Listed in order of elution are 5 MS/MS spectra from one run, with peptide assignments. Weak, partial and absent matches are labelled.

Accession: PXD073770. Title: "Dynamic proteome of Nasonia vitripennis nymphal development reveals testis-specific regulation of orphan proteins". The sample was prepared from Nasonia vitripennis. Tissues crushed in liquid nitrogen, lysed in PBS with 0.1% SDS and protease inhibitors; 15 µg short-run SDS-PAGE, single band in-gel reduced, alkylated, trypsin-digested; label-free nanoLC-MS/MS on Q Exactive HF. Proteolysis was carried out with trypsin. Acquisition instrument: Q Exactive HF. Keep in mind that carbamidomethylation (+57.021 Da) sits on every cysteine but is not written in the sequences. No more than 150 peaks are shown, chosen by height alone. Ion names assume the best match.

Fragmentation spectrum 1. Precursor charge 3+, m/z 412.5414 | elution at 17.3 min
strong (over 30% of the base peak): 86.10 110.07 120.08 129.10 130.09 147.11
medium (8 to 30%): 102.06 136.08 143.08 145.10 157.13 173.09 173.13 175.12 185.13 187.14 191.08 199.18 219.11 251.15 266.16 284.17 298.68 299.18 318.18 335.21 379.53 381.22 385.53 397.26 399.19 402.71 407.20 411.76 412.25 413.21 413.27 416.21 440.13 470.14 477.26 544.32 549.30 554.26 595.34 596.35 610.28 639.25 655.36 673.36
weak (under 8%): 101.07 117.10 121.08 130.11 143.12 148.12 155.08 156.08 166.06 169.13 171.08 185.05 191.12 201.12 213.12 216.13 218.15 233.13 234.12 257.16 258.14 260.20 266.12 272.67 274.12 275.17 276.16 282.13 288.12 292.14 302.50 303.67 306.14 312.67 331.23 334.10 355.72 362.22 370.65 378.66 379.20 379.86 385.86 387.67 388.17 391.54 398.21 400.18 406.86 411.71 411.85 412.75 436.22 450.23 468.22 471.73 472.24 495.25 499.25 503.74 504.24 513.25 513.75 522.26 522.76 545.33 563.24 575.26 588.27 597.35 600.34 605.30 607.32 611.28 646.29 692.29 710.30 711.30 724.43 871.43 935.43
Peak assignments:
86.10,L/I immonium
102.06,E immonium
110.07,H immonium
120.08,F immonium
121.08,F immonium M+1
129.10,y1-H2O
130.09,y1-NH3
130.11,y1-H2O M+1
147.11,y1
148.12,y1 M+1
213.12,b2-NH3
266.16,y2-H2O
272.67,y4++
282.13,b5++
284.17,y2
288.12,int TAD
334.10,int ADM[Oxidation]
397.26,y3
398.21,b4-H2O
399.19,b4-NH3
406.86,p-NH3+++
416.21,b4
436.22,y7-CH4SO++
468.22,y7++
499.25,b5-CH4SO
503.74,y8++
522.26,y9-CH4SO++
544.32,y4
545.33,y4 M+1
554.26,y9++
563.24,b5
655.36,y5-H2O
673.36,y5
692.29,b6
871.43,y7-CH4SO
935.43,y7
Interpretation: KTADM[Oxidation]EFLHK (99%)
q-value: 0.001 | Peptide ends: one end was not made by the enzyme | Order not shown by the fragments: none

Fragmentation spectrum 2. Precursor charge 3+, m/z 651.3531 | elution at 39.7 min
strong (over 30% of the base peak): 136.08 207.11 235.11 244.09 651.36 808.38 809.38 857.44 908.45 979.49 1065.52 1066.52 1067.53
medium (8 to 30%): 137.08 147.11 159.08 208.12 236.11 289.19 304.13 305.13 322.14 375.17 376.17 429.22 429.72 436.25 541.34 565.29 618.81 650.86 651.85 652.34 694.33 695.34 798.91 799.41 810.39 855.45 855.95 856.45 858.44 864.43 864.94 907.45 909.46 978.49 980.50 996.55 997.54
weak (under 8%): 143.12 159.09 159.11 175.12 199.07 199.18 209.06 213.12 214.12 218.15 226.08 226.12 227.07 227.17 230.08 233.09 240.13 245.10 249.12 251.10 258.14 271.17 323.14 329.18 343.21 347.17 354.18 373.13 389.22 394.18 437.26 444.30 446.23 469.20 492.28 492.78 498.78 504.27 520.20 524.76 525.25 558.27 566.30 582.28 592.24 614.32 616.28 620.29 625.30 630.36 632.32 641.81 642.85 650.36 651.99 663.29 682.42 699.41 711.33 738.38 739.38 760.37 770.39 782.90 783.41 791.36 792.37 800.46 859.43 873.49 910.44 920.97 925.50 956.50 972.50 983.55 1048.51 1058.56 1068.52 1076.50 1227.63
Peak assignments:
147.11,y1
258.14,y2-H2O
429.22,y7++
429.72,y7++ M+1
498.78,b10++
504.27,y4
614.32,y5-H2O
632.32,y5
682.42,b6
760.37,y6
798.91,y15++
799.41,y15++ M+1
857.44,y7
858.44,y7 M+1
925.50,b9
956.50,y8
996.55,b10
997.54,b10 M+1
Interpretation: LKNVQVN[Deamidated]GAAVPQQDLEK (55%)

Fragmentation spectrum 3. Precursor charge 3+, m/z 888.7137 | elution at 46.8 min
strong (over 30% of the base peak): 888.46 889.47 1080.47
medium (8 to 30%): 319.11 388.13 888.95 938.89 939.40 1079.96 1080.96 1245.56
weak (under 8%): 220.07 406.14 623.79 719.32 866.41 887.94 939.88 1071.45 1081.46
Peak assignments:
220.07,a2
319.11,b3
388.13,b4-H2O
406.14,b4
719.32,y5
938.89,y16++
939.40,y16++ M+1
1071.45,y19-NH3++
1079.96,y19++
Interpretation: CSASVPANPGVCANCGENVFQCHK picked at isotope +1 (60%)

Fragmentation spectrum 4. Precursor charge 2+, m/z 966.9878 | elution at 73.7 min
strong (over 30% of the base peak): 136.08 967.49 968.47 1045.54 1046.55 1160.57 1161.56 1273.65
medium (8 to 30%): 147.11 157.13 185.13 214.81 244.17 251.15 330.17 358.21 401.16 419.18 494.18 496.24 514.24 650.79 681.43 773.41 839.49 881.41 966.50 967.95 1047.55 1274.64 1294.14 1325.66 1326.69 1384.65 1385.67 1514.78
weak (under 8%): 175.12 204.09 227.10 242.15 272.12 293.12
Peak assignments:
136.08,Y immonium
147.11,y1
244.17,y2
330.17,int ELS
358.21,y3
494.18,b4
681.43,y6
839.49,y8
1325.66,y12
Interpretation: NSYEIDEELSAPIINPK picked at isotope +1 (90%)
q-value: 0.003 | Order not shown by the fragments: N1-E4, D6-L9, S10-A11, P12-I14

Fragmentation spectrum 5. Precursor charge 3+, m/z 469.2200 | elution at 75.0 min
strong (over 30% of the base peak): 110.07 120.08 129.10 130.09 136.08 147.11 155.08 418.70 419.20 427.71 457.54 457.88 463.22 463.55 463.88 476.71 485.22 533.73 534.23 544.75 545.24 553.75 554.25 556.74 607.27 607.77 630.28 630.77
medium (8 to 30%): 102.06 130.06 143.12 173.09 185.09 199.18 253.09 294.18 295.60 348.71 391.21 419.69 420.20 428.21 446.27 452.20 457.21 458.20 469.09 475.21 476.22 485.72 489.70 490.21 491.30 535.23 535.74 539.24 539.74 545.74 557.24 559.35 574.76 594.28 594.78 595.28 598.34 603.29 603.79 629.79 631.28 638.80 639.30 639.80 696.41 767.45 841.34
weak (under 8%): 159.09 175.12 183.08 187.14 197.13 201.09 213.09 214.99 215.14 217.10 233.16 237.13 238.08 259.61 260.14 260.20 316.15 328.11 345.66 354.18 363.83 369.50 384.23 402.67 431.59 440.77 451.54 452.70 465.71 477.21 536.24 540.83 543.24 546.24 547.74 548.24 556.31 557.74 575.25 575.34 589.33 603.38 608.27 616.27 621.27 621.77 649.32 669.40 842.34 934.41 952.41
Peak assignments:
102.06,a1
110.07,H immonium
120.08,F immonium
129.10,y1-H2O
130.09,y1-NH3
136.08,Y immonium
147.11,y1
173.09,a2
183.08,b2-H2O
201.09,b2
237.13,int VH
294.18,y2
295.60,b5++
369.50,y8+++
419.20,b4-H2O
463.22,p-H2O+++
463.55,p-H2O+++ M+1
463.88,p-H2O+++ M+2
475.21,b8++
476.22,y7-H2O++
476.71,y7-NH3++
477.21,y7-NH3++ M+1
485.22,y7++
485.72,y7++ M+1
544.75,y8-H2O++
545.24,y8-NH3++
545.74,y8-NH3++ M+1
546.24,y8-NH3++ M+2
547.74,b9-H2O++
548.24,b9-H2O++ M+1
553.75,y8++
554.25,y8++ M+1
556.31,y4
556.74,b9++
557.24,b9++ M+1
557.74,b9++ M+2
594.28,y9-H2O++
603.29,y9++
603.79,y9++ M+1
621.27,b10-H2O++
621.77,b10-H2O++ M+1
629.79,y10-H2O++
630.28,b10++
630.77,b10++ M+1
631.28,b10++ M+2
638.80,y10++
639.30,y10++ M+1
669.40,y5
952.41,y7-NH3
Interpretation: EAVHDFLVYFK + a calcium ion in place of two protons (+37.947 Da) (site open) (90%)